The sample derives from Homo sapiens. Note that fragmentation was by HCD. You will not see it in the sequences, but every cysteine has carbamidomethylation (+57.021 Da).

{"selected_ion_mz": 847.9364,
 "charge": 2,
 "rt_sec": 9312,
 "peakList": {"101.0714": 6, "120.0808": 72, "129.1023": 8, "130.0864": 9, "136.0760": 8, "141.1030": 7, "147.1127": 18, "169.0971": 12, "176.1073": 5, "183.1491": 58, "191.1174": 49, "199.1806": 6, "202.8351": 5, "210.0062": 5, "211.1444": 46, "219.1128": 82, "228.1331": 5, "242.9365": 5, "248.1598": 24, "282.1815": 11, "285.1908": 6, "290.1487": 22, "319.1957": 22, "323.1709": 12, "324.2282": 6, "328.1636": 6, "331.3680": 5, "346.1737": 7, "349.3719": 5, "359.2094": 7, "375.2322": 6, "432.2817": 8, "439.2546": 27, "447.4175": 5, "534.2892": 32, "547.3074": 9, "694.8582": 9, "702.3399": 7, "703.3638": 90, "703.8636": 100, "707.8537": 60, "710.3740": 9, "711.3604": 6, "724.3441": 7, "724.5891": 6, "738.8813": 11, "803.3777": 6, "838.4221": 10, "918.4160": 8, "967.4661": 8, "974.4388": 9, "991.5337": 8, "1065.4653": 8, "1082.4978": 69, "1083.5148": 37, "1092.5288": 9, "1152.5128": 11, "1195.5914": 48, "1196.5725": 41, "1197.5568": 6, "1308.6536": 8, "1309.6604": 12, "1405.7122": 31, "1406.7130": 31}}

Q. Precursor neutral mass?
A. The neutral mass is 1693.858 Da, from (m/z − 1.00728) × 2.

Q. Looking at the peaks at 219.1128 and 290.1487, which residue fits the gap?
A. Gap of 71.0359 observed, consistent with residue mass 71.0371 for alanine (A).

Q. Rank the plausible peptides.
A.
1. AFAPLLDEQYDLATK | 0.99

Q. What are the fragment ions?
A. 101.0714 = immonium Q | 120.0808 = immonium F | 129.1023 = y1-H2O | 130.0864 = y1-NH3 | 136.0760 = immonium Y | 141.1030 = int. AP-CO | 147.1127 = y1 | 169.0971 = int. AP | 183.1491 = int. PL-CO | 191.1174 = a2 | 211.1444 = int. PL | 219.1128 = b2 | 248.1598 = y2 | 282.1815 = int. APL | 290.1487 = b3 | 319.1957 = y3 | 324.2282 = int. PLL | 432.2817 = y4 | 439.2546 = int. PLLD | 547.3074 = y5 | 694.8582 = y12-NH3²⁺ | 703.3638 = y12²⁺ | 703.8636 = y12²⁺ 13C | 710.3740 = y6 | 738.8813 = y13²⁺ | 838.4221 = y7 | 967.4661 = y8 | 1065.4653 = y9-NH3 | 1082.4978 = y9 | 1195.5914 = y10 | 1308.6536 = y11 | 1405.7122 = y12 | 1406.7130 = y12 13C

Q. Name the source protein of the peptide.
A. Golgi phosphoprotein 3 (GOLPH3, Q9H4A6), residues 252 to 266.

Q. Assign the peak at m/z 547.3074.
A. For m/z 547.3074, the assignment is y5: the last 5 residues (DLATK), charge 1+.

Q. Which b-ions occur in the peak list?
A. b2 and b3.

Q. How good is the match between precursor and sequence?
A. From the calculated m/z, 847.9354, an error of +1.1 ppm follows.